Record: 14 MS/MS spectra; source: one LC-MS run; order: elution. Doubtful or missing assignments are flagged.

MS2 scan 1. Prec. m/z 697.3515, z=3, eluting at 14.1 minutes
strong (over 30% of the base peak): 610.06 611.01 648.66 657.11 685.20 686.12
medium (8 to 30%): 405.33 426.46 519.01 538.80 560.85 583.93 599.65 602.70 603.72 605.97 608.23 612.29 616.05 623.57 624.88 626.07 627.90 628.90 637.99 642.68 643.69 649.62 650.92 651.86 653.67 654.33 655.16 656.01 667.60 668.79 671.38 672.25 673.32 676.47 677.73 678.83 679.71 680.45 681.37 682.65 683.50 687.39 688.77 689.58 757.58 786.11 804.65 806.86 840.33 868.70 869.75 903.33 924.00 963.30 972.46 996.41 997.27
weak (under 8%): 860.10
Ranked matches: {"ERPHH(+57.02)HAGNQTTALQHAK": "20%", "ERPH(+57.02)HHAGNQTTALQHAK": "20%", "E(+57.02)RPHHHAGNQTTALQHAK": "10%", "ERPHHH(+57.02)AGNQTTALQHAK": "5%"}
The doubt is over which residue is modified.
Marked peaks (top candidate): 611.01 b10²⁺ | 648.66 b17³⁺ or y17-H2O³⁺ | 688.77 y13²⁺ | 786.11 y14²⁺ | 804.65 b14²⁺ | 868.70 b15²⁺

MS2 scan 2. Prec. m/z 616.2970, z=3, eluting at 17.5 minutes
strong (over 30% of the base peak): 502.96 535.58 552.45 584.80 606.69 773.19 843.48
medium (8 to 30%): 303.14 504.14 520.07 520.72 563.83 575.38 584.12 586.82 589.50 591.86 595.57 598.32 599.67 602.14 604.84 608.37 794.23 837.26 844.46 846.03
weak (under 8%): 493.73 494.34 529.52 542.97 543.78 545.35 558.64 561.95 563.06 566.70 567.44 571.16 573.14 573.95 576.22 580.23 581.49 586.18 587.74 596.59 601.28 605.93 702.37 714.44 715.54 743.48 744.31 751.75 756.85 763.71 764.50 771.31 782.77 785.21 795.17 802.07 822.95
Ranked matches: {"(+57.02)-GETGLRGDTGNTGRDGAR": "40%", "GE(+57.02)TGLRGDTGNTGRDGAR": "10%"}
The doubt is over which residue is modified.
Marked peaks (top candidate): 303.14 y3 | 502.96 y10²⁺ | 535.58 y16³⁺ | 773.19 b15²⁺ | 837.26 b17²⁺ | 843.48 b8 | 844.46 b8 isotope

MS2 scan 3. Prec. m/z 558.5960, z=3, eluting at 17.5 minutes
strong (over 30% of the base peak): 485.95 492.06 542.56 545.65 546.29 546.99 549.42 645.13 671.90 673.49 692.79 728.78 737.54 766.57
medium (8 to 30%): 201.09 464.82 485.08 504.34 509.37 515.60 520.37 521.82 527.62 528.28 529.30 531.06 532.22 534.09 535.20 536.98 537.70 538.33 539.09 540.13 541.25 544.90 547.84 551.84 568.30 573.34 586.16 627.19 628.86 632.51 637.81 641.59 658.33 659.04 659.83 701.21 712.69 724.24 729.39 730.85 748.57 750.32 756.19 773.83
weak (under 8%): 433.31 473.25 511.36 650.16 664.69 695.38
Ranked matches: {"AEQAEAEQK(+57.02)QAEER": "70%"}
Marked peaks: 201.09 b2 | 433.31 y3 | 473.25 y7²⁺ | 492.06 y12³⁺ | 504.34 y4 | 511.36 b5-H2O | 521.82 b9²⁺ | 537.70 y8²⁺ | 573.34 y9²⁺ | 637.81 y10²⁺ | 673.49 y11²⁺ | 729.39 b7 | 737.54 y12²⁺ | 750.32 b13²⁺

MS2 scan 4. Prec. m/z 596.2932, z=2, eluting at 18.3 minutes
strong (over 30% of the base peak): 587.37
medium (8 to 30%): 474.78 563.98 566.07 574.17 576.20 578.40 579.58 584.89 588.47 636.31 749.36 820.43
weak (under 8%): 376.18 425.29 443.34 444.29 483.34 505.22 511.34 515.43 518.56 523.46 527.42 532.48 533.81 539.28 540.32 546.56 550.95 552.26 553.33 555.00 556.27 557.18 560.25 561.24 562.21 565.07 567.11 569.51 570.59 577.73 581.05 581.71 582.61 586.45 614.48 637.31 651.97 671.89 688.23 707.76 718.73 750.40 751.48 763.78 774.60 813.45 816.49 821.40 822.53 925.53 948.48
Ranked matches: {"(+57.02)-ADKAIMEGSGR": "60%", "AD(+57.02)KAIMEGSGR": "10%"}
The doubt is over which residue is modified.
Marked peaks (top candidate): 376.18 y4 | 425.29 b4-H2O | 474.78 y9²⁺ | 505.22 y5 | 539.28 b5-NH3 | 556.27 b5 | 557.18 b5 isotope | 587.37 parent-H2O²⁺ | 636.31 y6 | 637.31 y6 isotope | 749.36 y7 | 750.40 y7 isotope | 816.49 b7 | 820.43 y8 | 821.40 y8 isotope | 948.48 y9

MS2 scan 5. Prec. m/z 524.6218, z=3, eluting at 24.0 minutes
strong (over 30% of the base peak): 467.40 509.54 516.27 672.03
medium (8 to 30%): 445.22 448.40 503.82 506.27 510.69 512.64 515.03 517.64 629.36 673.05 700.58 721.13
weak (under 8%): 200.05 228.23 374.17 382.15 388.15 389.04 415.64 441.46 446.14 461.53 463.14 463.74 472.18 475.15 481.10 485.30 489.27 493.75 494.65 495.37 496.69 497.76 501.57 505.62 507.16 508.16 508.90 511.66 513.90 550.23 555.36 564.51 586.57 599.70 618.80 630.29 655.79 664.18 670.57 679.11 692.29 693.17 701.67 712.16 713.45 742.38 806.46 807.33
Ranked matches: {"NTK(+57.02)KEGDLLAAQAR": "30%", "(+57.02)-NTKKEGDLLAAQAR": "25%", "NTKK(+57.02)EGDLLAAQAR": "10%"}
The doubt is over which residue is modified.
Marked peaks (top candidate): 374.17 y3 | 445.22 y4 | 446.14 y4 isotope | 516.27 y5 | 629.36 y6 | 630.29 y6 isotope | 742.38 y7

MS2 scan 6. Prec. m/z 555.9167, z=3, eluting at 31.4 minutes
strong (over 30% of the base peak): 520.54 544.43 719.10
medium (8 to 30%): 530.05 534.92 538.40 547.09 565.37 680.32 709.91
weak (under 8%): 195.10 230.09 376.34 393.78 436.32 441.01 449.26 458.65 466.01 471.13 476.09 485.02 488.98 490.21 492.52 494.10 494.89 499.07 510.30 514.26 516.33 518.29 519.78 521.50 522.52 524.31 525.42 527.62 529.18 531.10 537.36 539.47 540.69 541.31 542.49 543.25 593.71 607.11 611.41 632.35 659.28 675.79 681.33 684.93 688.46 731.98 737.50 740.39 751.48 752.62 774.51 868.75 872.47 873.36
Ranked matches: {"TQSKPEDEADEW(+3.99)AR": "85%"}
Matched intensity: 35%
Organism: Mus musculus
Residues whose order the peaks leave open: T1-Q2, S3-E8, W12-R14
Marked peaks: 230.09 b2 | 436.32 y3 | 565.37 y4 | 680.32 y5 | 681.33 y5 isotope | 709.91 y12-H2O²⁺ | 719.10 y12²⁺ | 751.48 y6 | 752.62 y6 isotope

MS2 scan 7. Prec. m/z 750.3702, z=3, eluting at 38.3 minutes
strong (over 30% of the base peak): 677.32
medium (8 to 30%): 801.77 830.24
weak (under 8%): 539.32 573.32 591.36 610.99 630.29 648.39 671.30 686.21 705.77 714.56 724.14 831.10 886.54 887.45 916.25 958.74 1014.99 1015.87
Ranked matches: {"GYP(+15.99)GSIGPTGAAGAP(+15.99)GPHGSVGPAGK": "30%"}
Marked peaks: 591.36 b6 | 677.32 y24³⁺ | 801.77 y19²⁺ | 830.24 y20²⁺ | 886.54 y21²⁺ | 958.74 y23²⁺

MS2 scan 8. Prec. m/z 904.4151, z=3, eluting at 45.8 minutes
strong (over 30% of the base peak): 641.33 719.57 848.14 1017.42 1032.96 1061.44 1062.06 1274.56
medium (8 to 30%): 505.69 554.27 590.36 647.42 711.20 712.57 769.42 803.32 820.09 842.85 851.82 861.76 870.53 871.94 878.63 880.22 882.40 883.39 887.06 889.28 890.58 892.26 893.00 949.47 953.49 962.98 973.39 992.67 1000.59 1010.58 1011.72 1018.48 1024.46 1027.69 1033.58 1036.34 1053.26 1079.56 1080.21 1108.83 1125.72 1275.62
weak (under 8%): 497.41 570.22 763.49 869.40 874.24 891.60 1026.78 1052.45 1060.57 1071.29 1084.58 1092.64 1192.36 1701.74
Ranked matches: {"GFSGLQGP(+15.99)P(+15.99)GSP(+15.99)GSP(+15.99)GEQGPSGASGPAGPR": "40%"}
Marked peaks: 497.41 y5 | 505.69 y12²⁺ | 554.27 y6 | 590.36 b6 | 641.33 y7 | 647.42 b7 | 719.57 y16²⁺ | 769.42 y9 | 848.14 y19²⁺ | 851.82 b18²⁺ | 880.22 b19²⁺ | 882.40 y20-H2O²⁺ | 953.49 y11 | 962.98 b21-H2O²⁺ | 1000.59 b22²⁺ | 1010.58 y12 | 1011.72 y12 isotope | 1017.42 b11 | 1018.48 b11 isotope | 1032.96 y23²⁺ | 1036.34 b23²⁺ | 1052.45 y24-H2O²⁺ | 1061.44 y24²⁺ | 1079.56 b24²⁺ | 1125.72 y25²⁺ | 1192.36 b27²⁺ | 1274.56 b14 | 1275.62 b14 isotope | 1701.74 b18

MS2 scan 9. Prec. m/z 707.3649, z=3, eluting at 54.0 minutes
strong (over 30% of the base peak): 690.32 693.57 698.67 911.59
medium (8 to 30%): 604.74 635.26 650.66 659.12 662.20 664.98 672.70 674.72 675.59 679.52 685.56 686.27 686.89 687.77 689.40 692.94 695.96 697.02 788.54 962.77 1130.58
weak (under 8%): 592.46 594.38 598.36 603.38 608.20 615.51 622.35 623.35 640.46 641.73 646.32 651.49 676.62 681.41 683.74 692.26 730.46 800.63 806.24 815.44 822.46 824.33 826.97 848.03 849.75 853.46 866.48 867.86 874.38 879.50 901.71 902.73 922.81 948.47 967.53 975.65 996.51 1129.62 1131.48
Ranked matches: {"KK(+43.01)PLNIDYMGEDQLREK": "20%", "K(+43.01)KPLNIDYMGEDQLREK": "15%"}
The doubt is over which residue is modified.
Marked peaks (top candidate): 635.26 y10²⁺ | 664.98 y16³⁺ | 788.54 y6 or b13²⁺ | 996.51 y16²⁺

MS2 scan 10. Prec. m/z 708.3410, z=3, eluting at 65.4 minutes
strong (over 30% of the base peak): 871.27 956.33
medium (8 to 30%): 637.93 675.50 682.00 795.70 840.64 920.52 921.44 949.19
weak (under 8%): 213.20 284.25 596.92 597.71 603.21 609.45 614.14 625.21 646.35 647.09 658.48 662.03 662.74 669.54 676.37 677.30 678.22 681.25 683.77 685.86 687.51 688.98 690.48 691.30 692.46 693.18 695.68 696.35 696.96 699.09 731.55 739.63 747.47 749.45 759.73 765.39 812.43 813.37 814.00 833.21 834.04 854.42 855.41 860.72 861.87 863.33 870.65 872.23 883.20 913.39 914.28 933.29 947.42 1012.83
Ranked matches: {"VLAVN(+0.98)QENERLMEEYER": "55%", "VLAVNQ(+0.98)ENERLMEEYER": "25%", "VLAVNQEN(+0.98)ERLMEEYER": "10%"}
The doubt is over which residue is modified.
Organism: Mus musculus
Marked peaks (top candidate): 213.20 b2 | 284.25 b3 | 637.93 y15³⁺ | 675.50 y16³⁺ | 749.45 y11²⁺ | 813.37 y12²⁺ | 871.27 y13²⁺ | 920.52 y14²⁺ | 956.33 y15²⁺

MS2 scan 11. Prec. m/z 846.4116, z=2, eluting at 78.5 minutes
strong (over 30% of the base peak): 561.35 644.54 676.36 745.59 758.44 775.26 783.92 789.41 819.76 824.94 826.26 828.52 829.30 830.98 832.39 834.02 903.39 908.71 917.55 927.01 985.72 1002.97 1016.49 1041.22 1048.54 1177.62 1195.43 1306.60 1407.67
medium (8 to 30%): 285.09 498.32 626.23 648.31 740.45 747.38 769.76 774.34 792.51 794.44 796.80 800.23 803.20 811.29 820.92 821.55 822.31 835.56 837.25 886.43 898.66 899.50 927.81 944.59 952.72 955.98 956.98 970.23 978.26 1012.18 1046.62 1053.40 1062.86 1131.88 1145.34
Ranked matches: {"(+57.02)-NLTEEMAGLDETIAK": "65%"}
Marked peaks: 285.09 b2 | 498.32 b4-NH3 | 561.35 y5 | 626.23 b5-H2O | 676.36 y6 | 747.38 a6 | 775.26 b6 | 789.41 y7 | 837.25 parent-H2O²⁺ | 886.43 b8-NH3 | 899.50 y9-H2O | 903.39 b8 | 917.55 y9 | 1016.49 b9 | 1048.54 y10 | 1177.62 y11 | 1306.60 y12 | 1407.67 y13

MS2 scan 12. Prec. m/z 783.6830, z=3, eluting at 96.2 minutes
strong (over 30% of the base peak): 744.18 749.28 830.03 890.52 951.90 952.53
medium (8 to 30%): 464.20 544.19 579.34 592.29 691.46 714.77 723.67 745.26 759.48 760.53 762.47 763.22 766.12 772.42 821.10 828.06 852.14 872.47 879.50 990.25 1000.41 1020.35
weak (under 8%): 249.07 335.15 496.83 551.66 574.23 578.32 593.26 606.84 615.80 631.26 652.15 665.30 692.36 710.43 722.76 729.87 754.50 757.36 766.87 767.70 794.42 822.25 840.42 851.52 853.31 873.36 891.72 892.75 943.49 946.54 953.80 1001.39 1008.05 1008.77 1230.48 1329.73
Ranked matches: {"M(+15.99)DAD(-18.01)LSQLQTEVEEAVQEC(+57.02)R": "35%", "M(+15.99)D(-18.01)ADLSQLQTEVEEAVQEC(+57.02)R": "30%", "M(+15.99)DADLS(-18.01)QLQTEVEEAVQEC(+57.02)R": "10%", "M(+15.99)DADLSQLQT(-18.01)EVEEAVQEC(+57.02)R": "5%"}
The doubt is over which residue is modified.
Organism: Mus musculus
Marked peaks (top candidate): 335.15 y2 | 464.20 y3 | 544.19 b5 | 574.23 y4-H2O | 592.29 y4 | 593.26 y4 isotope | 606.84 b11-H2O²⁺ | 631.26 b6 | 665.30 b12²⁺ | 691.46 y5 | 692.36 y5 isotope | 729.87 b13²⁺ | 759.48 b7 | 762.47 y6 | 794.42 b14²⁺ | 821.10 b15-H2O²⁺ | 830.03 b15²⁺ | 872.47 b8 | 879.50 b16²⁺ | 943.49 b17²⁺ | 1000.41 b9 | 1001.39 b9 isotope | 1008.05 b18²⁺ | 1008.77 y17²⁺ | 1020.35 y8 | 1329.73 b12

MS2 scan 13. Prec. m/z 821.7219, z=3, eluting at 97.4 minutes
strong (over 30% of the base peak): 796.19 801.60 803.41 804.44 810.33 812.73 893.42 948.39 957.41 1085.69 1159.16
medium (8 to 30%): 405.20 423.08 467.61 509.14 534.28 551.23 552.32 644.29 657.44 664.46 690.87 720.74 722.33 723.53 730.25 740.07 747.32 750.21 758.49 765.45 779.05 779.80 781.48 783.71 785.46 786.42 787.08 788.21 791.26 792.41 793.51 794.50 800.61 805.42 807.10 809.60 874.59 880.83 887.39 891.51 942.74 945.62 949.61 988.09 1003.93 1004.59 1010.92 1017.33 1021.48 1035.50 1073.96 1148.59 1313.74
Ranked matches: {"(+57.02)-IEGGSSNVFSMFEQTQIQEFK": "55%", "IE(+57.02)GGSSNVFSMFEQTQIQEFK": "10%"}
The doubt is over which residue is modified.
Marked peaks (top candidate): 405.20 y3-H2O | 423.08 y3 | 551.23 y4 | 657.44 b12²⁺ | 664.46 y5 | 758.49 y12²⁺ | 792.41 y6 | 793.51 y6 isotope | 891.51 b16-H2O²⁺ | 893.42 y7 | 948.39 b9 | 957.41 b17²⁺ | 1021.48 y8 | 1035.50 b10 | 1085.69 b19²⁺ | 1159.16 b20²⁺

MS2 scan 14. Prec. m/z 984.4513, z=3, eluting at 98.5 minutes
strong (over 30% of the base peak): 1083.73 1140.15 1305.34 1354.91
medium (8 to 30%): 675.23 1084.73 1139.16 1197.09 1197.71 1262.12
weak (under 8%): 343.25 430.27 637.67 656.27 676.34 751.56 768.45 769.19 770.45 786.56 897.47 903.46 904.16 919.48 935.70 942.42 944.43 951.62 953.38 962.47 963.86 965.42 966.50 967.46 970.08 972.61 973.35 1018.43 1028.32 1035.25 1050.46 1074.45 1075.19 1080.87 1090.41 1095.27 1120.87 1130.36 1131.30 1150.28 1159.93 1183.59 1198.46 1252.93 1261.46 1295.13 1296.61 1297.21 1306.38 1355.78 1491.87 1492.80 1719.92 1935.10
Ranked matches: {"SNDTSQT(+79.97)PPGETVPRASMC(+57.02)SIRSAPPK": "15%", "SNDTSQTPPGETVPRASMC(+57.02)S(+79.97)IRSAPPK": "10%", "SNDTSQTPPGETVPRAS(+79.97)MC(+57.02)SIRSAPPK": "5%", "S(+79.97)NDTSQTPPGETVPRASMC(+57.02)SIRSAPPK": "5%"}
The doubt is over which residue is modified.
Marked peaks (top candidate): 675.23 y19-H2O³⁺ | 768.45 y7 | 972.61 y18²⁺ | 1083.73 b20-H2O²⁺ | 1140.15 b21-H2O²⁺ | 1197.71 b12-H3PO4 | 1296.61 b13-H3PO4 | 1297.21 b24-H2O²⁺ | 1354.91 b25²⁺

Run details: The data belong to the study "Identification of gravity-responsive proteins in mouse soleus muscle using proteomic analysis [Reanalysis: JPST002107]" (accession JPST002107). The sample was taken from Mus musculus. Proteomic study of mouse soleus muscle under altered gravity (spaceflight, hypergravity and hindlimb unloading) to find gravity-responsive proteins linked to muscle and bone loss. Muscles from male C57BL/6J mice were analysed against matched controls, and soluble and insoluble protein fractions appear to have been measured separately. Sample conditions: strain: C57BL/6J; material: soleus muscle; treatment: hypergravity. The proteins had been digested by trypsin. Spectra from LTQ Orbitrap Elite. Fragment tolerance: 0.5 m/z.